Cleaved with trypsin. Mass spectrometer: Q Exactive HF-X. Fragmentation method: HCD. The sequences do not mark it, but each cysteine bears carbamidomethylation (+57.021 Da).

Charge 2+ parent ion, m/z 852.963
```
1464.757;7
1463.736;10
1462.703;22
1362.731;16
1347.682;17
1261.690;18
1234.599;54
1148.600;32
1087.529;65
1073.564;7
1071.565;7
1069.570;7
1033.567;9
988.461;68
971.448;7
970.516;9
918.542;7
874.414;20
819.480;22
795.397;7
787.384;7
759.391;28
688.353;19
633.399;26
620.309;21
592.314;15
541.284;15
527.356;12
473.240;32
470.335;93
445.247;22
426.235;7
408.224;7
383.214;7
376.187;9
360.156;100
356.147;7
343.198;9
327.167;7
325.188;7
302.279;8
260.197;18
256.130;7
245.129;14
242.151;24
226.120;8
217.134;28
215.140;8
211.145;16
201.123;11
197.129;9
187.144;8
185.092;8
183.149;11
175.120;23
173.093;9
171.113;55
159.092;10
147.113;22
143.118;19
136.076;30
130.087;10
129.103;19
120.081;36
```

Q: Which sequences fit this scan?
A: VAATTLDDVWYPLIK
Est. probability: 0.99

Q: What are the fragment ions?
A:
mz,ion
147.11,y1 +K
260.20,y2 +I
470.34,y4 +PL
633.40,y5 +Y
819.48,y6 +W
918.54,y7 +V
1033.57,y8 +D
1148.60,y9 +D
1261.69,y10 +L
1362.73,y11 +T
171.11,b2 +VA
242.15,b3 +A
343.20,b4 +T
787.38,b8
129.10,y1-H2O
130.09,y1-NH3
325.19,b4-H2O
426.24,b5-H2O
143.12,a2
759.39,a8
136.08,imm. Y
159.09,imm. W

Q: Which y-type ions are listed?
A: y1, y2, y4, y5, y6, y7, y8, y9, y10 and y11.

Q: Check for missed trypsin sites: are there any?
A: Zero missed sites.